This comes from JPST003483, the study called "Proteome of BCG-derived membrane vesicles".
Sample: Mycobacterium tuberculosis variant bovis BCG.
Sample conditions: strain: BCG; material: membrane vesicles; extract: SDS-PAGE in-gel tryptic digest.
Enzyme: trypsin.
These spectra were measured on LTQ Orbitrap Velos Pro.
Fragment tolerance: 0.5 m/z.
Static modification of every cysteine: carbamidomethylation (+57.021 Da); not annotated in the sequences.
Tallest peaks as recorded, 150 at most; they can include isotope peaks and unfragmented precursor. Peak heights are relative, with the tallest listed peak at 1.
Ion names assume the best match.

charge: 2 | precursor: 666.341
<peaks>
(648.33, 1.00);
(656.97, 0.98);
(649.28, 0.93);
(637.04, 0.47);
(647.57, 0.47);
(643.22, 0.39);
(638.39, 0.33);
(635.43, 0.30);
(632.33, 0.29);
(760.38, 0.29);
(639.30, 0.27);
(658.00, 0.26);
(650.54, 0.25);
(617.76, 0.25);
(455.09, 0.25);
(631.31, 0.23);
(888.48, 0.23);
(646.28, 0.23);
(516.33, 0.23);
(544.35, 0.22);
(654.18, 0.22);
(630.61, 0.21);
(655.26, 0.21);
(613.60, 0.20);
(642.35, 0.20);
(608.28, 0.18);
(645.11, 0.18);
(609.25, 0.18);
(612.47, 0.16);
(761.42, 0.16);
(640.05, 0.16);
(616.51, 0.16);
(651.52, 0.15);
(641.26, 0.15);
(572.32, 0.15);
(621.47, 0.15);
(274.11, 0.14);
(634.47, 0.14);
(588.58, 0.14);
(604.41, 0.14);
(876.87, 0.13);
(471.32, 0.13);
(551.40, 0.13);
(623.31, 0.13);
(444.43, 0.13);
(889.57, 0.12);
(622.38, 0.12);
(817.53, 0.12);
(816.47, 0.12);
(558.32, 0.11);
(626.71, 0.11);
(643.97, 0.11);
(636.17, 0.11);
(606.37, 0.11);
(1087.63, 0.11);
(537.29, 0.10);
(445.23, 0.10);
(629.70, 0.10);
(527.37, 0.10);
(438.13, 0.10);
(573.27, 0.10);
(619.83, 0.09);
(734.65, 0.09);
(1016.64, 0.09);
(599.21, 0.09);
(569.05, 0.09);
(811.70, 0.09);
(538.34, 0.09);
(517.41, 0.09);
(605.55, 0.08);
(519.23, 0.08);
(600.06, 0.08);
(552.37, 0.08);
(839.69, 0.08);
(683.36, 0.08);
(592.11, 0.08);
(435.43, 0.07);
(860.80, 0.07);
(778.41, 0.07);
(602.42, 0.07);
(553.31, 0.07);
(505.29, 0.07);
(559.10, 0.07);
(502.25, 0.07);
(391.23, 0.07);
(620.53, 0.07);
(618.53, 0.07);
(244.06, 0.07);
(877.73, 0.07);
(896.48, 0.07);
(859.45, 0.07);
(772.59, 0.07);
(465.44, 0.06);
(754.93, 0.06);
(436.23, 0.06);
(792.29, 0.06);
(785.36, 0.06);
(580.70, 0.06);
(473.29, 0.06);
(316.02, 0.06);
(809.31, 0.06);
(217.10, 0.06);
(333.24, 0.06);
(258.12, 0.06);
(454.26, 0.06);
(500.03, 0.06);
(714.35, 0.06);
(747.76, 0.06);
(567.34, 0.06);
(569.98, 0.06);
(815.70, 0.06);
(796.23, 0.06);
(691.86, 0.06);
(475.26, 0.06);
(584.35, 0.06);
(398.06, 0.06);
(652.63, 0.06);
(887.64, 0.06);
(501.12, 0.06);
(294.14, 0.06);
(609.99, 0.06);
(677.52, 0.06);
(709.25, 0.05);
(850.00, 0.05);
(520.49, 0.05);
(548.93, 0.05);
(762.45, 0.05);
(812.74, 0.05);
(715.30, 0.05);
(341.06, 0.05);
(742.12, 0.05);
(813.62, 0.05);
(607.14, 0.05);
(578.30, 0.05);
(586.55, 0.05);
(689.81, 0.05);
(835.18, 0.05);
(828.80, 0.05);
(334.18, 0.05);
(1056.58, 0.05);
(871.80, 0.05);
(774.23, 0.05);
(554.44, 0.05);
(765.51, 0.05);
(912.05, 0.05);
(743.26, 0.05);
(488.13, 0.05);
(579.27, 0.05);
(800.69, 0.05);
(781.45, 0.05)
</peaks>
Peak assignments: 516.33 [y5] | 631.31 [y6] | 760.38 [y7] | 888.48 [y8] | 1016.64 [y9] | 1087.63 [y10] | 572.32 [b5] | 816.47 [b7] | 683.36 [b6-18] | 217.10 [a2] | 444.43 [b4 or b8^2+] | 544.35 [a5 or y10^2+] | 656.97 [parent-18^2+] | 517.41 [y5 iso1] | 761.42 [y7 iso1] | 889.57 [y8 iso1]
Best match: PFAQKEDAAAQR (high)
Calculated mass: 1330.6630 Da; Backbone bonds with an ion: 6 of 11; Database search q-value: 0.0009; Source protein: Probable lipoprotein aminopeptidase LpqL (lpqL, P96264); Species: Mycobacterium tuberculosis; Precursor neutral mass: 1330.667 Da; Peptide ends: one end was not made by the enzyme